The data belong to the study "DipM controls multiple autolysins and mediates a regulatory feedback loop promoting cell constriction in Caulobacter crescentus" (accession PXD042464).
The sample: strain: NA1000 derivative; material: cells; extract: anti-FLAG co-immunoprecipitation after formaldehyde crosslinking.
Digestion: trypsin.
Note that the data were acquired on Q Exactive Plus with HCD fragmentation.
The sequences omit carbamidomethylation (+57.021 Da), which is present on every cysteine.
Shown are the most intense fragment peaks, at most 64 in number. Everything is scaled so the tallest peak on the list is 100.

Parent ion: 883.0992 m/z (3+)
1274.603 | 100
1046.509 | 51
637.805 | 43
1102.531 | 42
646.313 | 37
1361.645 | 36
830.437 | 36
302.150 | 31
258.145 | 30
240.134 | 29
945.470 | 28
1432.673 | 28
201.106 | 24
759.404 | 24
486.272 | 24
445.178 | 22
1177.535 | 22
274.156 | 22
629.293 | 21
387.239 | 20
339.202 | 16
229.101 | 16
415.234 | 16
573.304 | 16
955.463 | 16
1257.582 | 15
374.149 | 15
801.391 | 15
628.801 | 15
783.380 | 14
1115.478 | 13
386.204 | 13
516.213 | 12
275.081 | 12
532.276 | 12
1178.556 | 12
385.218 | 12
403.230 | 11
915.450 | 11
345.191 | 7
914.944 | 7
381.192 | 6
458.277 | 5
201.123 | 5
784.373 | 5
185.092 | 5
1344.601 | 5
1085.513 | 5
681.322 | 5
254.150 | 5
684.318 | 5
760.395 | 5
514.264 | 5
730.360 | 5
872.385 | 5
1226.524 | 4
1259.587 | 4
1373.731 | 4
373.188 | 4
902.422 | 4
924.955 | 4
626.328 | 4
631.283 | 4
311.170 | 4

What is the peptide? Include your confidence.
GVTVNCVAPGFIASPMTDALNEQQK (confident)

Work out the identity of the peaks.
185.092 -> internal SP | 201.106 -> internal PM-CO | 201.123 -> internal VT | 229.101 -> internal PM | 240.134 -> b3-H2O | 258.145 -> b3 | 275.081 -> internal NC | 302.150 -> internal PGF | 339.202 -> b4-H2O | 373.188 -> internal APGF | 374.149 -> internal VNC | 385.218 -> y3-H2O | 386.204 -> y3-NH3 | 403.230 -> y3 | 415.234 -> internal PGFI | 445.178 -> internal PMTD | 486.272 -> internal PGFIA | 514.264 -> y4-H2O | 516.213 -> internal PMTDA | 532.276 -> y4 | 573.304 -> internal PGFIAS | 628.801 -> y11-H2O^2 | 629.293 -> y5-NH3 | 631.283 -> b6 | 637.805 -> y11^2 | 646.313 -> y5 | 681.322 -> y12^2 | 730.360 -> b7 | 759.404 -> y6 | 783.380 -> b8-H2O | 784.373 -> b8-NH3 | 801.391 -> b8 | 830.437 -> y7 | 914.944 -> y17-H2O^2 | 915.450 -> y17-NH3^2 | 945.470 -> y8 | 955.463 -> b10 | 1046.509 -> y9 | 1085.513 -> b11-NH3 | 1102.531 -> b11 | 1177.535 -> y10 | 1257.582 -> y11-NH3 | 1274.603 -> y11 | 1344.601 -> y12-NH3 | 1361.645 -> y12 | 1432.673 -> y13

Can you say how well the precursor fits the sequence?
Referenced to the computed m/z of 883.1000, the error is -0.9 ppm.